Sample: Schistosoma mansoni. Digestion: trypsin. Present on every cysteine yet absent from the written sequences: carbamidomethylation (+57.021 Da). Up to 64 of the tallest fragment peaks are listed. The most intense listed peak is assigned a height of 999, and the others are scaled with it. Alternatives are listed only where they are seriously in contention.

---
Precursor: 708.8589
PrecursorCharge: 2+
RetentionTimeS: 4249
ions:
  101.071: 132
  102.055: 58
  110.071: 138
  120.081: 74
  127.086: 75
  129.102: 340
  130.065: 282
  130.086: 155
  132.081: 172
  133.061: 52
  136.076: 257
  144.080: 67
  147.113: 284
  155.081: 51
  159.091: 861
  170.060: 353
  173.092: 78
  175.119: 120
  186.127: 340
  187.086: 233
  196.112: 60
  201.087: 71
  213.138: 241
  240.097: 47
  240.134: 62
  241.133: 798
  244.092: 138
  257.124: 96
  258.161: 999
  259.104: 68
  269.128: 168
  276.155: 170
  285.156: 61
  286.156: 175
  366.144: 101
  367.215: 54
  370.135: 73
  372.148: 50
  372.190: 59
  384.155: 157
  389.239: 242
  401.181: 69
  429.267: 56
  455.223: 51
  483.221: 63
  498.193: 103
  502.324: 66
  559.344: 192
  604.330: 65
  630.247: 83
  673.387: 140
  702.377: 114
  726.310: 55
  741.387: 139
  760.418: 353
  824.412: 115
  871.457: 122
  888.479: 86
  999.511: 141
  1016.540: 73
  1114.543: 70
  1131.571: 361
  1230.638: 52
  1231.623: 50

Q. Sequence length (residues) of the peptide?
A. Residues: 12.

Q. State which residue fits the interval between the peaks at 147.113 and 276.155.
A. Here the gap is 129.042, a match for glutamate (E) with its residue mass of 129.043.

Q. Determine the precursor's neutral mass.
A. From (m/z − 1.00728) × 2 we get 1415.703 Da.

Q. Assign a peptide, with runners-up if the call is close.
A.
1) WVDQQSNGLLEK (secure, 99%)

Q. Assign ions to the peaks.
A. y1 (147.11), y2 (276.16), y3 (389.24), y4 (502.32), y5 (559.34), y6 (673.39), y7 (760.42), y8 (888.48), y9 (1016.54), y10 (1131.57), y11 (1230.64), b2 (286.16), b3 (401.18), y1-H2O (129.10), y1-NH3 (130.09), y8-NH3 (871.46), y9-NH3 (999.51), y10-NH3 (1114.54), a2 (258.16), internal DQ (244.09), internal QQ (257.12), internal SNG (259.10), internal NGL (285.16), internal DQQ (372.15), internal SNGL (372.19), Imm-Q (101.07), Imm-E (102.06), Imm-W (159.09)

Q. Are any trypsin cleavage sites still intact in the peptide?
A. Zero missed sites.

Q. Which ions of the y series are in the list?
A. y1, y2, y3, y4, y5, y6, y7, y8, y9, y10 and y11.

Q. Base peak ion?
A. Assignment for m/z 258.161: a2, i.e. the first 2 residues (WV), charge 1+, minus CO.